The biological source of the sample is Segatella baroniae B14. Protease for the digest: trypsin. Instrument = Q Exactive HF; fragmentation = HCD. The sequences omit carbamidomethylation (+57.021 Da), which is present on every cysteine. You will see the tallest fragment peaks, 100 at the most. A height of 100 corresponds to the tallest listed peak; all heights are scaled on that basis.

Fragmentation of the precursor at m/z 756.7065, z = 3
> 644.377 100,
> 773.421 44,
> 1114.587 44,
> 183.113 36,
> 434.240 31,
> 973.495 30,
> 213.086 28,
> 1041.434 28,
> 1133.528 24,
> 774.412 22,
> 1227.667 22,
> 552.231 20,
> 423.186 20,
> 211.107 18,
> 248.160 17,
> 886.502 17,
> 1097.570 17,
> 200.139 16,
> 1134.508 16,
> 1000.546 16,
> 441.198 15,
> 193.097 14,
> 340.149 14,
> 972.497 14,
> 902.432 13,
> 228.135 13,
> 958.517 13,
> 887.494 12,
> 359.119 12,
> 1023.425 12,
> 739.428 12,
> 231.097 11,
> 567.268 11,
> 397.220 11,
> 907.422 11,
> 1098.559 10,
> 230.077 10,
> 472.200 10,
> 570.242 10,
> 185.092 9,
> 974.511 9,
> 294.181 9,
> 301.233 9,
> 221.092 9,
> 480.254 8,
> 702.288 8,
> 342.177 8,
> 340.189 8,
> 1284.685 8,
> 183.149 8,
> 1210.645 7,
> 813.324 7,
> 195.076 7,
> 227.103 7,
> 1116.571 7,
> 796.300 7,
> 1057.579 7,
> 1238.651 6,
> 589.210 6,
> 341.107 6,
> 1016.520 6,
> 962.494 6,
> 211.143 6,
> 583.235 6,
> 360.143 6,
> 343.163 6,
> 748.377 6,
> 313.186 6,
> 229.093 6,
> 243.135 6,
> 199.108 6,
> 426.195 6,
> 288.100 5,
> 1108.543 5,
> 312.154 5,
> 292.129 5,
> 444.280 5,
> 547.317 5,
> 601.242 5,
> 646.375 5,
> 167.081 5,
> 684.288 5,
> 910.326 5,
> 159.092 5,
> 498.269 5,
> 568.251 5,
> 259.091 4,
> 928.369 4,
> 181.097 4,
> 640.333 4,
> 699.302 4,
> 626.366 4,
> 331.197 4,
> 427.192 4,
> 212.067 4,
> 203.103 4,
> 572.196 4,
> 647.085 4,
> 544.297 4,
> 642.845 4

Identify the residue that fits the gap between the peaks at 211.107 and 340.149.
The spacing of 129.042 matches glutamate (E), whose residue mass is 129.043.

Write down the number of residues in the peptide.
19 residues long.

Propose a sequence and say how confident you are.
{"(-17.03)-QVETEEDNIINNIEPLWTK": "99%"}

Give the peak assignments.
y5	644.38
y6	773.42
y9	1114.59
a2	183.11
y3	434.24
internal ET-H2O	213.09
b9	1041.43
y10	1227.67
b5-H2O	552.23
b4-H2O	423.19
b2	211.11
y2	248.16
y7	886.50
y9-NH3	1097.57
internal NI-CO	200.14
y8	1000.55
b4	441.20
b2-H2O	193.10
b3	340.15
internal NI	228.14
internal EDN	359.12
b9-H2O	1023.43
internal ET	231.10
internal PLW	397.22
internal DN	230.08
internal EDNI	472.20
b5	570.24
internal INN	342.18
internal IEP	340.19
internal PL-CO	183.15
y10-NH3	1210.65
internal EP	227.10
b7-H2O	796.30
internal EDN-H2O	341.11
internal PL	211.14
internal DNI	343.16
internal NN	229.09
internal IE	243.14
internal EP-CO	199.11
a3	312.15
y4	547.32
imm. W	159.09
internal PLWT	498.27
internal EE	259.09
y5-H2O	626.37
internal ET-CO	203.10

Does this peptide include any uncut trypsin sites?
Count: 0.